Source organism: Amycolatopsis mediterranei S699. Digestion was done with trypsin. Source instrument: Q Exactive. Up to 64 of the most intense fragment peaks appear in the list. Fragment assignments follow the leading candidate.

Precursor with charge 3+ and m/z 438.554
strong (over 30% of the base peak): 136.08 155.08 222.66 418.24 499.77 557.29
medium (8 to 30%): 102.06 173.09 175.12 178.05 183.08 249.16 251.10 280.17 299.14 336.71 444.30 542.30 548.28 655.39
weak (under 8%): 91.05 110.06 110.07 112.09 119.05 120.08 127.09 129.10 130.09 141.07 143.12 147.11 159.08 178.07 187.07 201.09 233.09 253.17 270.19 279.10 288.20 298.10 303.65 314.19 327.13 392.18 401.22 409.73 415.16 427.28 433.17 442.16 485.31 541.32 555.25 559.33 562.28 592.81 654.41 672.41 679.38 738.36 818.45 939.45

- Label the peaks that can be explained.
  175.12 y1 | 444.30 y3 | 222.66 y3 2+ | 559.33 y4 | 280.17 y4 2+ | 672.41 y5 | 336.71 y5 2+ | 418.24 y6 2+ | 499.77 y7 2+ | 557.29 y8 2+ | 592.81 y9 2+ | 201.09 b2 | 314.19 y2-NH3 | 427.28 y3-NH3 | 541.32 y4-H2O | 542.30 y4-NH3 | 654.41 y5-H2O | 655.39 y5-NH3 | 818.45 y6-NH3 | 409.73 y6-NH3 2+ | 548.28 y8-H2O 2+ | 183.08 b2-H2O | 298.10 b3-H2O | 102.06 a1 | 173.09 a2 | 159.08 internal AD-CO | 187.07 internal AD | 251.10 internal DY-CO | 270.19 internal LR | 279.10 internal DY | 299.14 internal YY-CO | 327.13 internal YY | 392.18 internal YID | 442.16 internal DYY | 555.25 internal DYYI | 112.09 immonium R-NH3 | 136.08 immonium Y

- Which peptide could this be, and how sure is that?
  1. EADYYIDLRR [99%]

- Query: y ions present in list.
  y1, y3, y4, y5, y6, y7, y8 and y9.

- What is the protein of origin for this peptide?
  Orotate phosphoribosyltransferase (pyrE, A0A9R0UG48), residues 35 to 44.

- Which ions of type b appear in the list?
  b2.

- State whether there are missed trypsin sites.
  1 left uncut: after R9.